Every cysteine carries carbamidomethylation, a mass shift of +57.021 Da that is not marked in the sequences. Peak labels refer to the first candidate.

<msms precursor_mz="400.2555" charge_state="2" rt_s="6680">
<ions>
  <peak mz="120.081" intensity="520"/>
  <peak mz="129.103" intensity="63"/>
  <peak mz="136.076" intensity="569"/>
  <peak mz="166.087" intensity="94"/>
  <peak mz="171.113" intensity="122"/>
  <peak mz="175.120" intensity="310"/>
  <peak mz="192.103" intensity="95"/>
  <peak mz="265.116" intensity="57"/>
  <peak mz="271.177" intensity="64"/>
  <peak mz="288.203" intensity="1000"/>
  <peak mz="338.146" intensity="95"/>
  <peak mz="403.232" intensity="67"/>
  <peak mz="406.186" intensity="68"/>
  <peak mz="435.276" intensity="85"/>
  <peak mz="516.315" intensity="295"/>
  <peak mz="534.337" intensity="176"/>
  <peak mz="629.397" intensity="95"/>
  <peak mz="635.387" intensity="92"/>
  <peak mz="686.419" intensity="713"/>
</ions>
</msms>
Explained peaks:
175.120  y1 +R
288.203  y2 +I
403.232  y3 +D
516.315  y4 +L
629.397  y5 +I
686.419  y6 +G
171.113  b2 +IG
271.177  y2-17
Putative IDs:
  IGILDIR - less likely, 30%
  LGIIDLR - less likely, 30%
  IGLLDLR - less likely, 30%
Observed mass: 798.496 Da

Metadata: Proteolysis was carried out with trypsin. Instrument = Q Exactive.